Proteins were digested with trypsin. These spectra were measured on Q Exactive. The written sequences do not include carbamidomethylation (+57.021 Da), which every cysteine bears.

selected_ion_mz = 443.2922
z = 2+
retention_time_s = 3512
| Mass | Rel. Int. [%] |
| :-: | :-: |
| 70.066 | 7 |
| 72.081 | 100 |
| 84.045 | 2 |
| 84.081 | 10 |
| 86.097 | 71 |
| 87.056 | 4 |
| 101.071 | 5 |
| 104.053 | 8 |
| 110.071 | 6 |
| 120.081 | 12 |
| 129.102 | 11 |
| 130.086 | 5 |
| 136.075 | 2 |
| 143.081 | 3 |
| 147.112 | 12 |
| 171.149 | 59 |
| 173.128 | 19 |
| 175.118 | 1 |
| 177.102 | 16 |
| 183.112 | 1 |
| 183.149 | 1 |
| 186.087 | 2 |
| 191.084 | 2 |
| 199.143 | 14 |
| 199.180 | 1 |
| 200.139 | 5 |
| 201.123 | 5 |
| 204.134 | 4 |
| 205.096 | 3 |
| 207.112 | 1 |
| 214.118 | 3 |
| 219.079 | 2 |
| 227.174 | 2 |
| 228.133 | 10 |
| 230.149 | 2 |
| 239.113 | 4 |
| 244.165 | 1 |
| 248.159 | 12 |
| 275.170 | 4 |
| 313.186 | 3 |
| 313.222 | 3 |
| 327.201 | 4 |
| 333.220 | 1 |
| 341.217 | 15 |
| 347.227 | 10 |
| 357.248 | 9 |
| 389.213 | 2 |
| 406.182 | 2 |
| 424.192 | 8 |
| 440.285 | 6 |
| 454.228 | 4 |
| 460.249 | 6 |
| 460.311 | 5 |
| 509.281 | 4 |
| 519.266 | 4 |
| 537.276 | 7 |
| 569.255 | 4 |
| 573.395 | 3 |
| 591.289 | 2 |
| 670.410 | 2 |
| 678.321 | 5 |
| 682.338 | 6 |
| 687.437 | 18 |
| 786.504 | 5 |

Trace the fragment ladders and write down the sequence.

The precursor ion (m/z 443.2922, charge 2+) has a neutral mass of 884.570 Da.

Start at 19.018 (water plus a proton) and follow the y series from the C-terminus:
y1 147.112: +128.094 = K
y2 248.159: +101.047 = T
y3 347.227: +99.068 = V
y4 460.311: +113.084 = L/I
y5 573.395: +113.084 = L/I
y6 687.437: +114.042 = N
y7 786.504: +99.067 = V
Gap between the last y ion and the whole peptide (MH+): 99.07 = V

b ladder, starting at 1.007 for a proton, read from the N-terminus:
b2 199.143: +198.136 = a gap consistent with V + V
b3 313.186: +114.043 = N

Sequence matched: VVNLLVTK (theoretical mass 884.570 Da). The mass differences alone cannot distinguish L from I.

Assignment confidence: near certain
Fragment matches: immonium V (72.081), immonium K-NH3 (84.081), immonium L/I (86.097), immonium N (87.056), y(1)-H2O (129.102), y(1)-NH3 (130.086), y(1) (147.112), a(2) (171.149), internal VT-CO (173.128), internal VT-H2O (183.112), b(2) (199.143), internal LL-CO (199.180), internal NL-CO (200.139), internal VT (201.123), internal VN (214.118), internal LL (227.174), internal NL (228.133), y(2)-H2O (230.149), y(2) (248.159), b(3) (313.186), internal VNL (327.201), internal NLL (341.217), y(3) (347.227), internal VNLL (440.285), y(4) (460.311), y(5) (573.395), y(6)-NH3 (670.410), y(6) (687.437), y(7) (786.504)
Further peaks fit a co-eluting peptide: HTGAGILSMANAGK (3+, m/z 443.23): y(2) (204.134), b(2) (239.113), y(3) (275.170), y(4) (389.213), b(5) (424.192), y(5) (460.249), b(6) (537.276), y(6) (591.289), y(7) (678.321)